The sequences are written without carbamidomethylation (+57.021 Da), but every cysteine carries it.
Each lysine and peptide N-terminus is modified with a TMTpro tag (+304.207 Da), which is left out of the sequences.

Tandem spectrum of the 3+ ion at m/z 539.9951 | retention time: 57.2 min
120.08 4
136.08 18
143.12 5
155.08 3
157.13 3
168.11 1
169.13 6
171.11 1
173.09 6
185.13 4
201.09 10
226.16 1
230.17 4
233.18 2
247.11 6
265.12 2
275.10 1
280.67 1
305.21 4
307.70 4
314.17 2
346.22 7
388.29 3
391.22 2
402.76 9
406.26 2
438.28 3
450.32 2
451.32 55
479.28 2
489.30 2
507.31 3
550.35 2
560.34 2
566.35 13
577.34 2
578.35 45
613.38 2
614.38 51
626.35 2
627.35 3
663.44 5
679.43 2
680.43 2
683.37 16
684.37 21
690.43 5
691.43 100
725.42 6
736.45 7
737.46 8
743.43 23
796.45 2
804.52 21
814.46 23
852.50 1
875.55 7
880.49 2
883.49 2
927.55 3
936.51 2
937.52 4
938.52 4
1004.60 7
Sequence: TTAIIAEYK (0.99)
Modified residues: only the fixed ones
Monoisotopic mass: 1616.9635 Da
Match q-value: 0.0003
Observed mass: 1616.963 Da
Ion assignments:
- b4, 691.43
- y1, 451.32
- y2, 614.38
- b3, 578.35
- y3, 743.43
- y4, 814.46
- b5, 804.52
- immonium Y, 136.08
- int AE, 201.09
- b6, 875.55
- b7, 1004.60
- int TA, 173.09
- y3-H2O, 725.42
- a4, 663.44
- y2++, 307.70
- intact tag, 305.21
- int AI, 185.13
- b2, 507.31
- int AI-CO, 157.13
- int TA-H2O, 155.08
- y5, 927.55
- int IAE, 314.17
- a3, 550.35
- b3-H2O, 560.34
- y4-H2O, 796.45
- b2-H2O, 489.30
- b1, 406.26

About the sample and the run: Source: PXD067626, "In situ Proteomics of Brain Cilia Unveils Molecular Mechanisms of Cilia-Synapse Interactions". The material is from Mus musculus. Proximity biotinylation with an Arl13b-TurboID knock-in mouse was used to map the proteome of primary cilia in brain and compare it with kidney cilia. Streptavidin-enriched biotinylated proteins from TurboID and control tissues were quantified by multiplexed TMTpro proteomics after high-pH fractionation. Experimental condition: extract: streptavidin-enriched biotinylated proteins; fraction: fraction 7. Proteolysis: trypsin. Fragmentation: HCD.